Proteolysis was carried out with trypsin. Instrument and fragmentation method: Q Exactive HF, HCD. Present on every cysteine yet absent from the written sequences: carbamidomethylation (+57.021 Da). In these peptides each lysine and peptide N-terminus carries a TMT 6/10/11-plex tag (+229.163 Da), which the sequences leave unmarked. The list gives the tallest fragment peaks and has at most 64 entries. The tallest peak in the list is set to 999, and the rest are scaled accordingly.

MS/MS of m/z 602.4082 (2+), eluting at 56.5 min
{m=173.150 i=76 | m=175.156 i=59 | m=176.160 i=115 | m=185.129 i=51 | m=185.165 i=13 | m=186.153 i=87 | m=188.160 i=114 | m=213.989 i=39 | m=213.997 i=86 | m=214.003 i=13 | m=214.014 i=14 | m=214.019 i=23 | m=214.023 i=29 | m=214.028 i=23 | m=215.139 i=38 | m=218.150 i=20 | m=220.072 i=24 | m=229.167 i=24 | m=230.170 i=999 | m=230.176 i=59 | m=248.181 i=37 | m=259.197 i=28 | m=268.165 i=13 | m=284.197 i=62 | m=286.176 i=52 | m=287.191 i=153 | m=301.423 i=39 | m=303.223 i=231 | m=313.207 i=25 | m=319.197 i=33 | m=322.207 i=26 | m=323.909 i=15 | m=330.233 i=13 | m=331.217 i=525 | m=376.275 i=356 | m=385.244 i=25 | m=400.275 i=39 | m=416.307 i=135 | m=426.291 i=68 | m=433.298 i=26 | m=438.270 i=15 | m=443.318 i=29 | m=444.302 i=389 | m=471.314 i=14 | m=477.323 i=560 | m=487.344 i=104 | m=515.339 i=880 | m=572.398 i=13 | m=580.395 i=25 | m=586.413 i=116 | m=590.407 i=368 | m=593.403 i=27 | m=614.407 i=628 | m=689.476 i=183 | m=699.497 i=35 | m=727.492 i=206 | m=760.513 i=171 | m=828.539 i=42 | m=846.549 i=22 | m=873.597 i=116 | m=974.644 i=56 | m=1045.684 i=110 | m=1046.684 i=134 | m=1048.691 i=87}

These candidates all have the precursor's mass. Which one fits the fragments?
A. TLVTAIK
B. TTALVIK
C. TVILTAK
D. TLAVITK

D, TLAVITK. The matched b and y ions number 6 for A, 4 for B, 4 for C and 12 for D.

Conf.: firm
Matched peaks: int(LA) 185.129, int(IT) 215.139, cleaved tag 230.170, int(LAV) 284.197, a1 303.223, b1 331.217, y1 376.275, int(AVIT) 385.244, a2 416.307, b2-H2O 426.291, b2 444.302, y2 477.323, a3 487.344, b3 515.339, y3-H2O 572.398, a4 586.413, y3 590.407, p-H2O 2+ 593.403, b4 614.407, y4 689.476, a5 699.497, b5 727.492, y5 760.513, b6 828.539, y6 873.597